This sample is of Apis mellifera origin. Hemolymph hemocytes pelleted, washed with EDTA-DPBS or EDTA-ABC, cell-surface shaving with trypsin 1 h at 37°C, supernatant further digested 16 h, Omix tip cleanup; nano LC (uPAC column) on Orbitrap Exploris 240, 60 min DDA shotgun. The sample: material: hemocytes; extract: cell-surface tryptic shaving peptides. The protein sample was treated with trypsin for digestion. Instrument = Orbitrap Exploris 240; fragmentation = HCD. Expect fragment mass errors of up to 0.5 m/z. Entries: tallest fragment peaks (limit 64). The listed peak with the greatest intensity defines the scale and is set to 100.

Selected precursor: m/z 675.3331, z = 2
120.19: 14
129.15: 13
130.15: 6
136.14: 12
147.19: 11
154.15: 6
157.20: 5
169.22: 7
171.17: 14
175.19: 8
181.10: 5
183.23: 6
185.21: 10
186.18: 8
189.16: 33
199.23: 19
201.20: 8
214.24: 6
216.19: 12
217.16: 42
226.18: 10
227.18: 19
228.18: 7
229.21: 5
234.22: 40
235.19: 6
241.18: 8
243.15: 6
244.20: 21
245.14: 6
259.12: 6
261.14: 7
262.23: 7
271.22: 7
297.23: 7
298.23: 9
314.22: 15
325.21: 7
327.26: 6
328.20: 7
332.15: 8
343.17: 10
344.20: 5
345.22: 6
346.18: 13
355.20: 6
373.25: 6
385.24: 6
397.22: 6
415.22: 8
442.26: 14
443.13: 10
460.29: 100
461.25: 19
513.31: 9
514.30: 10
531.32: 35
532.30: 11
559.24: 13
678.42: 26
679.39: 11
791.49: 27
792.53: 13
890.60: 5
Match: SEENVLFAPESK
How sure: 0.99
Other contenders: n/a
PTMs: none
Monoisotopic mass: 1348.6511 Da
Mass error: +0.4 ppm
Cleavages seen: 8 of 11
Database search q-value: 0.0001
Neutral mass: 1348.652 Da
Fragment ions: 460.29 (y(4)+) | 217.16 (b(2)+) | 234.22 (y(2)+) | 531.32 (y(5)+) | 189.16 (a(2)+) | 791.49 (y(7)+) | 678.42 (y(6)+) | 199.23 (b(2)-H2O+) | 461.25 (y(4)+ M+1) | 120.19 (Imm-F) | 442.26 (b(4)-H2O+ or y(4)-H2O+) | 346.18 (b(3)+) | 129.15 (y(1)-H2O+) | 559.24 (b(5)+) | 792.53 (y(7)+ M+1) | 216.19 (y(2)-H2O+) | 147.19 (y(1)+) | 679.39 (y(6)+ M+1) | 532.30 (y(5)+ M+1) | 514.30 (y(5)-NH3+) | 513.31 (y(5)-H2O+) | 328.20 (b(3)-H2O+) | 345.22 (y(3)-H2O+)